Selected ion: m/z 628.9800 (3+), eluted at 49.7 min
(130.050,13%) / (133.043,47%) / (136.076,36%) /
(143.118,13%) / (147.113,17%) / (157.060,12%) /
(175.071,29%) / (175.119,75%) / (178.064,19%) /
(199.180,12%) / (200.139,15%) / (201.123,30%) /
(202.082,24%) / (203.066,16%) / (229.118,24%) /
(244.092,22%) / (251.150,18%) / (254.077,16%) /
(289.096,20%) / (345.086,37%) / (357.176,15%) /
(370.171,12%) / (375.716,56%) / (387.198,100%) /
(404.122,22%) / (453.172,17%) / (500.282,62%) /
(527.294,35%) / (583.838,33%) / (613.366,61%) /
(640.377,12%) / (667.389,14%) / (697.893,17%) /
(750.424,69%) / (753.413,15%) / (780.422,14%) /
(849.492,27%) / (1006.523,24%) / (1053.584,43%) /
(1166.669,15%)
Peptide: DSC[Carbamidomethyl]QDLLGFVHLIPDR
Est. probability: 0.99
Formula: C82H129N23O26S | Monoisotopic mass: 1883.9200 Da | Precursor mass error: -1.0 ppm | Explained intensity: 79% | Precursor neutral mass: 1883.918 Da
Peak labels: 387.198 [y3] | 175.119 [y1] | 750.424 [y6] | 500.282 [y4] | 613.366 [y5] | 375.716 [y6++] | 133.043 [C(cam) immonium] | 1053.584 [y9] | 345.086 [b3-H2O] | 527.294 [y9++] | 583.838 [y10++] | 201.123 [internal-DL-CO] | 175.071 [a2] | 849.492 [y7] | 229.118 [internal-DL] | 404.122 [internal-C[Carbamidomethyl]QD] | 244.092 [internal-QD] | 289.096 [internal-C[Carbamidomethyl]Q] | 251.150 [internal-HL] | 697.893 [y12++] | 203.066 [b2] | 357.176 [internal-QDL] | 1166.669 [y10] | 753.413 [y13-NH3++] | 370.171 [y3-NH3] | 640.377 [y11++]

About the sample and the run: Proteolysis was carried out with trypsin. Instrument: Q Exactive, HCD.